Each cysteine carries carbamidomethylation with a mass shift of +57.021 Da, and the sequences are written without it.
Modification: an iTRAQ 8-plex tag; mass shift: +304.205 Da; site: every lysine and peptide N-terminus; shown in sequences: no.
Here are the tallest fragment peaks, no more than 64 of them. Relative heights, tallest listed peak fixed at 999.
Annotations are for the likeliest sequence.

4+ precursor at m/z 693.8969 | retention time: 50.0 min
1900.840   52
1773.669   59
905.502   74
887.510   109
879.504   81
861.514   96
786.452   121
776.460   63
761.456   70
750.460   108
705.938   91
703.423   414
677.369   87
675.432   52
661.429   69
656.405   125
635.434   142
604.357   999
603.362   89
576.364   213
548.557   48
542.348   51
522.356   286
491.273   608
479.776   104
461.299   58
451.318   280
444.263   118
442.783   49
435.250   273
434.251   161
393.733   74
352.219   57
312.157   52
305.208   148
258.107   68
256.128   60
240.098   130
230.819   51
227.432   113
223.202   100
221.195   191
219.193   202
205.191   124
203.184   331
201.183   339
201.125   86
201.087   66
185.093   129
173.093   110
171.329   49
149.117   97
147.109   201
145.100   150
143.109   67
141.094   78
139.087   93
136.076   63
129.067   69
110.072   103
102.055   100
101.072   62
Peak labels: 451.318 [y1 +K]; 522.356 [y2 +A]; 635.434 [y3 +I]; 750.460 [y4 +D]; 879.504 [y5 +E]; 656.405 [y6++ +K]; 705.938 [y7++ +V]; 434.251 [b1 +E]; 491.273 [b2 +G]; 604.357 [b3 +I]; 703.423 [b4 +V]; 761.456 [y8-H2O++]; 786.452 [b5-H2O]; 887.510 [b6-H2O]; 576.364 [a3]; 675.432 [a4]; 173.093 [int TA]; 201.087 [int AE]; 240.098 [int EQ-H2O]; 258.107 [int EQ]; 677.369 [int KED]; 102.055 [E immonium]; 305.208 [cleaved tag]
Candidate sequences: {"EGIVTTAEQEVKEDIAK": 0.99}
Formula: C100[13C]21H206N29[15N]3O40; Error: -3.6 ppm; Intensity explained: 52%; Bonds covered: 11 of 16; From protein: Heat shock protein 75 kDa, mitochondrial (TRAP1, A0A452FD38); Protein positions: 449-465; Residues the ladder does not order: T5-E10

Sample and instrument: Species: Capra hircus. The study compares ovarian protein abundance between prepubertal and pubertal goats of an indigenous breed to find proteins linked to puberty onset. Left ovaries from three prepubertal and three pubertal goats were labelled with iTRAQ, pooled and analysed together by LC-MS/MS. The sample: strain: Anhui white goat; material: ovary; itraq mix: prepubertal and pubertal ovaries. The protease used was trypsin. Recorded on Q Exactive HF.